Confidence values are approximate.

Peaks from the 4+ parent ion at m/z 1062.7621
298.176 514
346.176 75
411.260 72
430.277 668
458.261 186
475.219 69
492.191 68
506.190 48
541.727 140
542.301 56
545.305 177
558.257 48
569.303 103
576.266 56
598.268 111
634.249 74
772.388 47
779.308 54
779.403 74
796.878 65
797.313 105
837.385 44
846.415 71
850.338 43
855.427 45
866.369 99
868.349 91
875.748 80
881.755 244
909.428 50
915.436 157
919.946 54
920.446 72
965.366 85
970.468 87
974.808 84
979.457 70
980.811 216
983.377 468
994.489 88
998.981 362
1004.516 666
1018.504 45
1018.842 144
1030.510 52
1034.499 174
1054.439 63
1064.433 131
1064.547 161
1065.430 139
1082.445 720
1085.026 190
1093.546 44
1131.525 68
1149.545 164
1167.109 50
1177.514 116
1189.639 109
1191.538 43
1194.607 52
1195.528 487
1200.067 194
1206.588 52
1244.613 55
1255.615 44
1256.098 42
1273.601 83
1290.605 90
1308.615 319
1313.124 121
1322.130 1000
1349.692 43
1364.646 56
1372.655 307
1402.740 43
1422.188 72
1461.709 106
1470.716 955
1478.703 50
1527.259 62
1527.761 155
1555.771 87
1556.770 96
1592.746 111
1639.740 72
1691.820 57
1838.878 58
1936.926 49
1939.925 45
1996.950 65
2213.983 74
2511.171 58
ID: SEAAM[+15.9949]QYADVILPVTPFTETAGTFVNC[+57.0215]EGKPQSFN[+0.9840]GVVR
ID confidence: very strong, 99%
Mods: oxidation on M5, carbamidomethylation on C27 and deamidation on N35
Error: +0.0 ppm
Explained intensity: 82%
Bond coverage: 27 of 38
Protein match: NADH-quinone oxidoreductase (nuoG, Q0KCS4)
Position in protein: 575-613
Measured neutral mass: 4247.019 Da
Order not shown by the fragments: S1-M5, C27-E28, G29-K30, P31-Q32, S33-F34, G36-R39
Fragment matches: 298.176 (int PVT), 346.176 (int TPF), 411.260 (int LPVT), 430.277 (y4), 475.219 (int PFTE), 506.190 (b5), 542.301 (int PVTPF), 545.305 (y5), 576.266 (int PFTET), 634.249 (b6), 779.308 (b7-H2O), 779.403 (y7), 796.878 (y14(2+)), 797.313 (b7), 846.415 (y15(2+)), 850.338 (b8-H2O), 868.349 (b8), 881.755 (y24(3+)), 915.436 (y25(3+)), 919.946 (y16(2+)), 920.446 (y16(2+) iso1), 965.366 (b9-H2O), 970.468 (y17(2+)), 980.811 (y27(3+)), 983.377 (b9), 998.981 (y18(2+)), 1004.516 (y9), 1018.504 (y28(3+)), 1018.842 (y28(3+) iso1), 1034.499 (y19(2+)), 1064.433 (b10-H2O), 1065.430 (b10-H2O iso1), 1082.445 (b10), 1085.026 (y20(2+)), 1131.525 (b11-CH4SO), 1149.545 (y21(2+)), 1177.514 (b11-H2O), 1189.639 (y11), 1195.528 (b11), 1200.067 (y22(2+)), 1244.613 (b12-CH4SO), 1273.601 (y23(2+)), 1290.605 (b12-H2O), 1308.615 (b12), 1313.124 (y24-H2O(2+)), 1322.130 (y24(2+)), 1372.655 (y25(2+)), 1422.188 (y26(2+)), 1461.709 (y27-H2O(2+)), 1470.716 (y27(2+)), 1478.703 (y13), 1527.259 (y28(2+)), 1527.761 (y28(2+) iso1), 1592.746 (y14), 1691.820 (y15), 1838.878 (y16), 1936.926 (y35-NH3(2+)), 1939.925 (y17), 1996.950 (y18)

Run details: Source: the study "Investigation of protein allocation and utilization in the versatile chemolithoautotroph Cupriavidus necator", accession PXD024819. Material from Cupriavidus necator H16 was analysed. Recorded for this sample: strain: H16 (DSM 428); genome: GCA_000009285.2; material: whole cells; setting: chemostat steady state; medium: minimal medium, ammonium limitation (fructose carbon source); dilution rate: 0.25 per hour. The peptides come from proteins digested with trypsin. The instrument in this experiment was Q Exactive HF; ions were fragmented by HCD.